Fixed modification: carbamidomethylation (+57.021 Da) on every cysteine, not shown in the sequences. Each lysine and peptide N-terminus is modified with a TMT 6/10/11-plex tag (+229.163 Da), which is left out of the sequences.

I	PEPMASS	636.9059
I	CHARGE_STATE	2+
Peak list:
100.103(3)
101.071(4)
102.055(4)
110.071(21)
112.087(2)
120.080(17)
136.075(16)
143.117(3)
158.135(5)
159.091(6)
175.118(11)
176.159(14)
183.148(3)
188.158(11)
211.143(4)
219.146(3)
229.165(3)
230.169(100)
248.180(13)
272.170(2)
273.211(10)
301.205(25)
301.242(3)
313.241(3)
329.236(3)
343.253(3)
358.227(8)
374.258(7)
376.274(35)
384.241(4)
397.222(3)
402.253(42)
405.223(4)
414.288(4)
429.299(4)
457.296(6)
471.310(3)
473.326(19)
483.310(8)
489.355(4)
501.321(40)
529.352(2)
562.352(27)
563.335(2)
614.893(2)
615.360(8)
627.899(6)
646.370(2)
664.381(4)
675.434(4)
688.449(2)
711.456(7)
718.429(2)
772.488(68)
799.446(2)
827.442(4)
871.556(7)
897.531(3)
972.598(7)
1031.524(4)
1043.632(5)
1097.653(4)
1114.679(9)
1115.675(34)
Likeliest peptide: ATVPIWK
Posterior probability: 0.99
Modified residues: only the fixed ones
Formula: C56[13C]8H103N11[15N]2O13
Precursor error: -2.7 ppm
Bond coverage: 6 of 6
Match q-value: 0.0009
Residues whose order the peaks leave open: none
Peak assignments:
159.091: imm(W)
183.148: internal PI-CO
211.143: internal PI
230.169: whole tag
273.211: a1
301.205: b1
374.258: a2
376.274: y1
384.241: b2-H2O
397.222: internal PIW
402.253: b2
473.326: a3
483.310: b3-H2O
501.321: b3
562.352: y2
627.899: precursor-H2O^2
675.434: y3
711.456: b5
772.488: y4
871.556: y5
897.531: b6
972.598: y6

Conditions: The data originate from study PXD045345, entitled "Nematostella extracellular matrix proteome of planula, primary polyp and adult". This one is from Nematostella vectensis. Experimental condition: material: decellularized mesoglea (extracellular matrix). Cleavage enzyme: trypsin. Acquired on Q Exactive.